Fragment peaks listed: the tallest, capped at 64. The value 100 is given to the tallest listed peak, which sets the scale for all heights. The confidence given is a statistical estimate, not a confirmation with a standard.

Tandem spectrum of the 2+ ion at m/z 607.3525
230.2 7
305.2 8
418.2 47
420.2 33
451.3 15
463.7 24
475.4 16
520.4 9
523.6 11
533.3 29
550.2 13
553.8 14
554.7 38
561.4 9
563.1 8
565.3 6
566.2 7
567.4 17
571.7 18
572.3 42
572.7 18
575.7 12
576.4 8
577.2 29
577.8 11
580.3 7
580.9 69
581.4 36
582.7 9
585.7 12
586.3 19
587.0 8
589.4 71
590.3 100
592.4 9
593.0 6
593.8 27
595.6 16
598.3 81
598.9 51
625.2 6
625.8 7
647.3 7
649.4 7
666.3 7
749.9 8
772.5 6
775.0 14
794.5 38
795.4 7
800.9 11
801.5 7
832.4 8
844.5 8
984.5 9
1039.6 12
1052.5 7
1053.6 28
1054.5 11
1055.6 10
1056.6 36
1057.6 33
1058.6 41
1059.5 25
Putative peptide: (tmtpro)-DQVAHALR - fairly confident, 95%
PTMs: a TMTpro tag on the N-terminus; Elemental formula: C46[13C]7H89N15[15N]2O15; Theoretical neutral mass: 1212.6900 Da; Mass error: +0.4 ppm; Matched intensity: 17%; Cleavages seen: 4 of 7; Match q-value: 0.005; Taxon: Streptomyces formicae; Measured neutral mass: 1212.690 Da; Order taken from the database: A4-L7
Annotation: 420.2 b1, 520.4 a2 or b7^2+, 550.2 y5-NH3, 567.4 y5, 598.3 prec-H2O^2+, 647.3 b3, 649.4 y6-NH3, 666.3 y6, 794.5 y7, 795.4 y7 M+1, 1039.6 b7

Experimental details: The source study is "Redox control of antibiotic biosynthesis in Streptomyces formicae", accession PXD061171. Material from Streptomyces formicae was analysed. Conditions of this sample: material: whole-cell biomass; medium: SFM agar; time: 5 days growth. Protein cleavage by trypsin. Spectra from Orbitrap Eclipse, fragmentation method CID. Fragment m/z values are accurate only to about 0.5.